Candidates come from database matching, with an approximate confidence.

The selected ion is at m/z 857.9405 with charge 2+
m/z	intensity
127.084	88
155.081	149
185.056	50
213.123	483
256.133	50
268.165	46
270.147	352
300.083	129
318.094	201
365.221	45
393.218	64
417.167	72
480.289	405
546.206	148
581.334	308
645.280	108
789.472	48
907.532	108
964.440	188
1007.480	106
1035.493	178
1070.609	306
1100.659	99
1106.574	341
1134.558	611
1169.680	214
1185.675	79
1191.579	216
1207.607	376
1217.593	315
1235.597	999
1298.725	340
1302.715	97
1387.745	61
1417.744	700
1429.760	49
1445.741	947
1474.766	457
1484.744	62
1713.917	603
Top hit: DSDVEVYRAVTPLGPP (prob. 99%)
PTMs: none
Theoretical neutral mass: 1713.8574 Da
Precursor error: +5.3 ppm
Order not shown by the fragments: D1-D3, P12-L13
Fragment annotation: y2 +PP at 213.123 | y3 +G at 270.147 | y5 +PL at 480.289 | y6 +T at 581.334 | y9 +RAV at 907.532 | y10 +Y at 1070.609 | y11 +V at 1169.680 | y12 +E at 1298.725 | b3 +DSD at 318.094 | b4 +V at 417.167 | b5 +E at 546.206 | b6 +V at 645.280 | b8 +YR at 964.440 | b9 +A at 1035.493 | b10 +V at 1134.558 | b11 +T at 1235.597 | b13 +PL at 1445.741 | y4-H2O at 365.221 | b2-H2O at 185.056 | b3-H2O at 300.083 | b11-H2O at 1217.593 | b14-H2O at 1484.744 | a11 at 1207.607 | a13 at 1417.744

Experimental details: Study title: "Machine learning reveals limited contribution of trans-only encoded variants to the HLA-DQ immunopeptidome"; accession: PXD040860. This one is from Homo sapiens. Experimental condition: run type: fraction series; strain: IHW09043; material: HLA-homozygous B lymphoblastoid cells; medium: RPMI with 15% fetal bovine serum and sodium pyruvate; extract: HLA-DQ-bound peptides (SPVL3 antibody affinity eluate); fraction: RP-HPLC fraction 22. Take into account that no protease digestion was applied to these peptides. Spectrometer: TripleTOF 5600.